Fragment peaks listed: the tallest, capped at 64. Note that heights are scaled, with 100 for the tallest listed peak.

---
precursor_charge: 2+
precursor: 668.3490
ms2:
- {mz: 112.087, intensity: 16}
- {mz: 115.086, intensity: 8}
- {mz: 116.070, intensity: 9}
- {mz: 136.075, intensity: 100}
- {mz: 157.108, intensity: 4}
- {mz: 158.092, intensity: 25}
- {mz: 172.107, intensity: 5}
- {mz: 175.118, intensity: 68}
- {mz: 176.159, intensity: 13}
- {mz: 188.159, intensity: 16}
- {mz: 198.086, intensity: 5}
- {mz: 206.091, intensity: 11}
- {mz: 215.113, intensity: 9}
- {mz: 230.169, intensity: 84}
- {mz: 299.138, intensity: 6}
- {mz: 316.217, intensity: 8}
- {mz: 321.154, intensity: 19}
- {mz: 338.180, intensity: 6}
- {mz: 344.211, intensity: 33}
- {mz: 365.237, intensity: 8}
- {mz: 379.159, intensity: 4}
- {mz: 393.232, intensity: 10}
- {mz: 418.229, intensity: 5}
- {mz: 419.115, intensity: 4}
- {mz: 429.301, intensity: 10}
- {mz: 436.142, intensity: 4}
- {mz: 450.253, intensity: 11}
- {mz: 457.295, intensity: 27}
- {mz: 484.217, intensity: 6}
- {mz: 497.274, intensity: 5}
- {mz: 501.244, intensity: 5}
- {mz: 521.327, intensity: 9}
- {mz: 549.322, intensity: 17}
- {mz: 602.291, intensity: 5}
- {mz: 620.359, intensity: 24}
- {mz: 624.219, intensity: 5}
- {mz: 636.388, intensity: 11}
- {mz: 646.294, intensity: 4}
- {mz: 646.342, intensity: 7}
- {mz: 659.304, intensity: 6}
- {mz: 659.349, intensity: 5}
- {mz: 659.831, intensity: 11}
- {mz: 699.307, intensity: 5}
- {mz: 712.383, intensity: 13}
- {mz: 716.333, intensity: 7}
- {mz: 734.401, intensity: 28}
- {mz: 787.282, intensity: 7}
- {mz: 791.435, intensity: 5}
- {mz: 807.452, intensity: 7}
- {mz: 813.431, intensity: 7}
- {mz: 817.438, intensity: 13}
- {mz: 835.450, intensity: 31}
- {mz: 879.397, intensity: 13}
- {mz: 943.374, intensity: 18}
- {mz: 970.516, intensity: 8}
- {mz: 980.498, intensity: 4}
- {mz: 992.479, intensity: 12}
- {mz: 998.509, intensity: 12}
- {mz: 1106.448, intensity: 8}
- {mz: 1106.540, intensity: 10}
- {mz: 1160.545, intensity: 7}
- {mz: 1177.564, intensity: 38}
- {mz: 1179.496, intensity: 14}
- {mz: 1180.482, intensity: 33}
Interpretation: [+229.1629]-NLYNTYYR
Conf.: 99%
Mods: a TMT 6/10/11-plex tag on the N-terminus; Molecular formula: C59[13C]4H91N14[15N]O17; Error: +0.9 ppm; Matched intensity: 63%; Bonds covered: 7 of 7; Protein match: Peptidase M14 domain-containing protein (NEMVEDRAFT_v1g87987, A7RNM7); Neutral mass: 1334.683 Da
Annotation: 136.075 is Y immonium | 230.169 is whole tag | 175.118 is y1 | 344.211 is b1 | 835.450 is b5 | 734.401 is b4 | 457.295 is b2 | 158.092 is y1-NH3 | 620.359 is b3 | 321.154 is y2-NH3 | 112.087 is R-NH3 immonium | 879.397 is y6 | 817.438 is b5-H2O | 992.479 is y7 | 998.509 is b6 | 659.831 is prec-NH3(2+) | 429.301 is a2 | 316.217 is a1 | 970.516 is a6 | 807.452 is a5 | 716.333 is y5 | 338.180 is y2 | 484.217 is y3-NH3 | 602.291 is y4 | 699.307 is y5-NH3 | 501.244 is y3 | 980.498 is b6-H2O | 379.159 is YNT internal | 157.108 is y1-H2O

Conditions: Material from Nematostella vectensis was analysed. Conditions of this sample: material: decellularized mesoglea (extracellular matrix). Proteolytic enzyme: trypsin. The data come from Q Exactive.